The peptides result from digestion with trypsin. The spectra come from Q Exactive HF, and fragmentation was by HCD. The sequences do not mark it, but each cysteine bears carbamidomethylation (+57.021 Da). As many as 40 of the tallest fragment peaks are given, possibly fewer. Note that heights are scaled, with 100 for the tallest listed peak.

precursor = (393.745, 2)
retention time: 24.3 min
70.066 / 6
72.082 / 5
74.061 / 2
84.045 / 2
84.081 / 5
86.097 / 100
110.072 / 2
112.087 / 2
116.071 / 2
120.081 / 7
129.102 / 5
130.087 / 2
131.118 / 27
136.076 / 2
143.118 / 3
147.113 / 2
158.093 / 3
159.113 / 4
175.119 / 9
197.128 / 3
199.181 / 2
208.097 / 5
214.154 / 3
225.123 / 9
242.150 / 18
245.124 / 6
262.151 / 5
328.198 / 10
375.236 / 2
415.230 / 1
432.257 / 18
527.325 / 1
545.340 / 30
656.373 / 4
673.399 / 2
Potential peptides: {"LQLGISR": "95%"}
Mods: none | Elemental formula: C34H63N11O10 | Theoretical neutral mass: 785.4759 Da | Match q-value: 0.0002 | Residues the ladder does not order: none
Peak assignments:
84.045: imm. Q-NH3
86.097: imm. L/I
112.087: imm. R-NH3
158.093: y1-NH3
175.119: y1
214.154: a2
225.123: b2-NH3
242.150: b2
245.124: y2-NH3
262.151: y2
328.198: y6-H2O 2+
375.236: y3
415.230: y4-NH3
432.257: y4
527.325: y5-H2O
545.340: y5
656.373: y6-NH3
673.399: y6